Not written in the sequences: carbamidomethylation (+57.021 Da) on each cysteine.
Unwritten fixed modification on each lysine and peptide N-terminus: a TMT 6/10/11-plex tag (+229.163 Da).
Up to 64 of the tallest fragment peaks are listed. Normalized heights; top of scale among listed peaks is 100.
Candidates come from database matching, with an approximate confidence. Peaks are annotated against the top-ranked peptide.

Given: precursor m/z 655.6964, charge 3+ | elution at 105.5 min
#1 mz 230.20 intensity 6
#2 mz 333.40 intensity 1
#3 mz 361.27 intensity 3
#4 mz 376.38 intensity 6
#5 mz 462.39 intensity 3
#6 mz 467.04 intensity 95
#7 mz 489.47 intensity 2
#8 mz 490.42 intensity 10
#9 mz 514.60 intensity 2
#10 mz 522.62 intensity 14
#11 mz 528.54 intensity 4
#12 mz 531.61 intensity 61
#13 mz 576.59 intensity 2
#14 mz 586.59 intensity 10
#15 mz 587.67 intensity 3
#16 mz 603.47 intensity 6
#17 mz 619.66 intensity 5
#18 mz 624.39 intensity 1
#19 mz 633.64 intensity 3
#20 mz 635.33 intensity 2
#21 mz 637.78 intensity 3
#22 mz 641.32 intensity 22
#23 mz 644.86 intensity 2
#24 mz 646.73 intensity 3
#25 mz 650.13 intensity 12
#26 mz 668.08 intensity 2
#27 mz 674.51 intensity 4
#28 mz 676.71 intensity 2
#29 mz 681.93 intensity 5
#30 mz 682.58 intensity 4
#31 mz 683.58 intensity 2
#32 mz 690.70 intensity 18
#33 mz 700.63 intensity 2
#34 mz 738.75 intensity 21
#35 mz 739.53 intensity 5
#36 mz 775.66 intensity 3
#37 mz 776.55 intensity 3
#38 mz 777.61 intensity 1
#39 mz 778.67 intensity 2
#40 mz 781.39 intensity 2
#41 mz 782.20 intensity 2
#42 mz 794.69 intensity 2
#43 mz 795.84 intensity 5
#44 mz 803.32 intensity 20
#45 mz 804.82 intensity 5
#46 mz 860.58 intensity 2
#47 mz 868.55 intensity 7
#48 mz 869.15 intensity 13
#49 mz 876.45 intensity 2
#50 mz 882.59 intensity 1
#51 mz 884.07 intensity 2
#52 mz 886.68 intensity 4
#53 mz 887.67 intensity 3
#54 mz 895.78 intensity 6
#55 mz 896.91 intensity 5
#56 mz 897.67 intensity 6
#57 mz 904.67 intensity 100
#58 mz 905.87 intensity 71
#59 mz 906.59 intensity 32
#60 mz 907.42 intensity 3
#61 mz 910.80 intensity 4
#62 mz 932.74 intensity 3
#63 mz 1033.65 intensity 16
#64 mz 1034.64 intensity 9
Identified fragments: nothing assigned
Leading candidate: none found

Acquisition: The sample analysed here came from Mus musculus. Conditions of this sample: strain: Diversity Outbred; material: heart; mixed in run: 10 mice of ages 6, 12 and 18 months, both sexes. Protein cleavage by trypsin. Acquisition details: instrument Orbitrap Fusion, fragmentation CID. Fragment masses are of low resolution, good to about 0.5 m/z.